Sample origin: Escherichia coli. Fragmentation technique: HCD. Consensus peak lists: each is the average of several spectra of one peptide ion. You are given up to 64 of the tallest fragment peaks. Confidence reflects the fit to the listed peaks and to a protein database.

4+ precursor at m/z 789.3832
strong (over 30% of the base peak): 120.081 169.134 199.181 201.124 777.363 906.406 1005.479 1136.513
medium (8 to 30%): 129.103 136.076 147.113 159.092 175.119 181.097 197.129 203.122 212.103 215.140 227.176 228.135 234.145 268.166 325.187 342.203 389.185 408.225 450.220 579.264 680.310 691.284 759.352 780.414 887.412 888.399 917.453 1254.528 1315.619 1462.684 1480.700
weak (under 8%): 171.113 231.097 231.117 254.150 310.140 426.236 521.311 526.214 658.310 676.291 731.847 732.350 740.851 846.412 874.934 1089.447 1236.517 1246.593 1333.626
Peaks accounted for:
147.113 → y1 +K
234.145 → y2 +S
450.220 → y4 +SE
579.264 → y5 +E
680.310 → y6 +T
777.363 → y7 +P
389.185 → y7++
906.406 → y8 +E
1005.479 → y9 +V
1136.513 → y10 +M
227.176 → b2 +LI
342.203 → b3 +D
846.412 → b7
917.453 → b8 +A
1246.593 → b11 +PTM
1333.626 → b12 +S
1480.700 → b13 +F
740.851 → b13++
129.103 → y1-H2O
759.352 → y7-H2O
888.399 → y8-H2O
1315.619 → b12-H2O
658.310 → b12-H2O++
1462.684 → b13-H2O
731.847 → b13-H2O++
199.181 → a2
169.134 → int(PV-CO)
171.113 → int(VA)
197.129 → int(PV)
203.122 → int(MV-CO)
215.140 → int(TL)
228.135 → int(VAG)
231.097 → int(TE)
231.117 → int(MV)
268.166 → int(PVA)
325.187 → int(PVAG)
426.236 → int(PVAGT)
120.081 → imm F
136.076 → imm Y
732.350 → b13-H2O++ M+1
ID: LIDYGFHAPTMSFPVAGTLMVEPTESESK
ID confidence: 99%
Monoisotopic mass: 3153.5039 Da | Explained intensity: 79% | Protein: Glycine dehydrogenase (decarboxylating) (gcvP, P33195) | Protein's organism: Escherichia coli | Order not shown by the fragments: Y4-H7, P9-M11, P14-L19, S26-E27